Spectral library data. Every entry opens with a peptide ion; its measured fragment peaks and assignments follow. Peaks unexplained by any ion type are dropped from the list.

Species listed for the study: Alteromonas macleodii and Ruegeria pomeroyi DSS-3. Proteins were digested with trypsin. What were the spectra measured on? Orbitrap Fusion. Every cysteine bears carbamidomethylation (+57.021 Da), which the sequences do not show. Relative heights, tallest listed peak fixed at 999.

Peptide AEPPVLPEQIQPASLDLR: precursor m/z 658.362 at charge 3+
169.097 57 internal-PA
169.133 81 internal-PV-CO
173.092 105 a2
175.119 157 y1
197.128 94 internal-PV
201.087 99 b2
227.102 85 internal-EP
242.149 100 internal-QI
288.202 522 y2
294.180 154 internal-PPV
342.201 51 internal-LDL
355.160 186 internal-PEQ
386.221 109 y7++
407.265 326 internal-PPVL
441.247 61 y8-H2O++
468.246 78 internal-LPEQ
596.306 68 internal-PEQIQ
603.347 116 y5
607.345 118 b6
633.359 149 internal-PPVLPE
674.382 101 y6
771.435 999 y7
882.468 94 y8-NH3
899.493 109 y8
1012.572 56 y9
Conf.: 99%

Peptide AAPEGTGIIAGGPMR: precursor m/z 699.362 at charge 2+
175.119 110 y1
199.107 509 internal-PE-CO
227.102 623 internal-PE
284.123 300 internal-PEG
329.181 37 internal-GTGI
385.170 147 internal-PEGT
386.183 77 y3-NH3
403.211 56 y3
442.192 79 internal-PEGTG
443.205 45 y4-NH3
460.232 102 y4
500.227 45 y5-NH3
517.254 403 y5
555.276 179 internal-PEGTGI
571.263 38 y6-NH3
588.291 688 y6
619.320 278 y13-H2O++
628.325 695 y13++
701.374 881 y7
814.458 206 y8
871.480 621 y9
972.527 261 y10
1011.537 82 y11-H2O
1029.548 999 y11
1140.580 91 y12-H2O
1158.591 412 y12
1255.645 167 y13
Conf.: 99%

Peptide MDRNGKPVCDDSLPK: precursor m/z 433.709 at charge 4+
226.155 204 y2-H2O
244.165 999 y2
357.249 68 y3
444.281 117 y4
449.732 98 b8++
534.261 68 y14+++
599.296 599 y11-H2O++
674.337 61 y6
702.333 151 b6
Conf.: 99%

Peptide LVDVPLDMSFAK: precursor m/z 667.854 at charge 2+
183.149 76 internal-PL-CO
185.165 748 a2
187.107 168 internal-VD-CO
200.139 44 y2-H2O
211.143 54 internal-PL
213.159 413 b2
215.102 55 internal-VD
218.149 53 y2
326.171 298 internal-PLD
328.186 999 b3
365.219 80 y3
452.250 124 y4
454.731 79 y8++
544.242 64 internal-PLDMS
583.289 152 y5
691.312 40 internal-PLDMSF
698.315 106 y6
811.402 71 y7
890.443 44 y8-H2O
908.453 882 y8
1007.523 86 y9
1122.548 307 y10
Conf.: 99%

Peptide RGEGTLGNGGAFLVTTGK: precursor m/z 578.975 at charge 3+
172.071 233 internal-GN
186.123 103 y2-H2O
204.134 448 y2
229.093 207 internal-GNG
233.164 287 internal-FL-CO
261.159 222 internal-FL
305.182 581 y3
343.172 111 b3
400.192 104 b4
406.229 999 y4
412.704 110 b9-H2O++
421.709 471 b9++
441.215 222 b10-H2O++
473.246 160 a5
483.230 317 b5-H2O
501.241 668 b5
505.297 985 y5
586.330 294 a6
614.324 411 b6
618.381 846 y6
643.351 126 a7
671.346 635 b7
765.449 705 y7
785.388 199 b8
836.488 184 y8
882.405 314 b10-NH3
893.509 160 y9
899.431 367 b10
942.473 234 a11
950.530 178 y10
953.442 360 b11-NH3
970.468 388 b11
1100.513 130 b12-NH3
1117.538 136 b12
Conf.: 99%